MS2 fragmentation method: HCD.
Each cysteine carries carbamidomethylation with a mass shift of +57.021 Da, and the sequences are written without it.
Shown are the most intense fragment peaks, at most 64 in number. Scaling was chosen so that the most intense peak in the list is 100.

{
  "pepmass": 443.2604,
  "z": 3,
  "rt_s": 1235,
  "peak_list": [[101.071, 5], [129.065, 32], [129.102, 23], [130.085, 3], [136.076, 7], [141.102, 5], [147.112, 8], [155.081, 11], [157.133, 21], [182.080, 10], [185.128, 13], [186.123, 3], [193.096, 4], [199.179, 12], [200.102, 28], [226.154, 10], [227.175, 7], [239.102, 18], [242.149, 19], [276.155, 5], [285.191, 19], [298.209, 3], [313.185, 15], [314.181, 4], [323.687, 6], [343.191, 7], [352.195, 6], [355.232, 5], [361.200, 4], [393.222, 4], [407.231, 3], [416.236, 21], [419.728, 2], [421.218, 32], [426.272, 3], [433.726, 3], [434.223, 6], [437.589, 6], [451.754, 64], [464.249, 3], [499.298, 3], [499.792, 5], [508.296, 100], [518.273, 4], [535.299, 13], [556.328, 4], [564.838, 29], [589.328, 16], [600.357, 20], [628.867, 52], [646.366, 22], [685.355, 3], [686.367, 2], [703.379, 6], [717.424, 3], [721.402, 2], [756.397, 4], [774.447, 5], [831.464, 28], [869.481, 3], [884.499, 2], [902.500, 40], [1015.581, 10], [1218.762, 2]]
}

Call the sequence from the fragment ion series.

Neutral precursor mass: 1326.759 Da, from m/z 443.2604 at charge 3+.

We read the y series from the C-terminus, starting from water plus a proton (19.018):
y1 147.112: +128.094 = K
y2 276.155: +129.043 = E
y 589.328: +313.173 = an open gap
y 717.424: +128.096 = K
y 774.447: +57.023 = G
y 831.464: +57.017 = G
y 902.500: +71.036 = A
y 1015.581: +113.081 = L/I
Step from the final y ion to the whole peptide (MH+): 312.19 = a gap consistent with R + R

For the b series, read from the N-terminus and start from a proton (1.007):
b 129.065: +128.058 = tentatively Q, or A + G, order unknown
b 200.102: +71.037 = A
b 313.185: +113.083 = L/I
b 426.272: +113.087 = L/I

From these steps alone: [128.058]ALLAGGK[313.173]EK. L is written for L/I.

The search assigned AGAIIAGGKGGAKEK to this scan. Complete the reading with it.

Gap 128.058 -> AG (128.059)
Gap 313.173 -> GGAK (313.175)
Total: 1326.762 Da calculated, 1326.759 Da from the precursor.

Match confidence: confident
Peak annotations:
101.071	a2
129.065	b2
129.102	y1-H2O
130.085	y1-NH3
147.112	y1
157.133	int AI-CO
185.128	int AI
186.123	int GK
199.179	int II-CO
200.102	b3
227.175	int II
242.149	int GAI
276.155	y2
285.191	a4
298.209	int AII
313.185	b4
314.181	int AGGK
355.232	int GAII
407.231	y9-H2O^2
416.236	y9^2
426.272	b5
451.754	y10^2
508.296	y11^2
556.328	y12-NH3^2
564.838	y12^2
589.328	y6
600.357	y13^2
628.867	y14^2
717.424	y7
774.447	y8
831.464	y9
884.499	y10-H2O
902.500	y10
1015.581	y11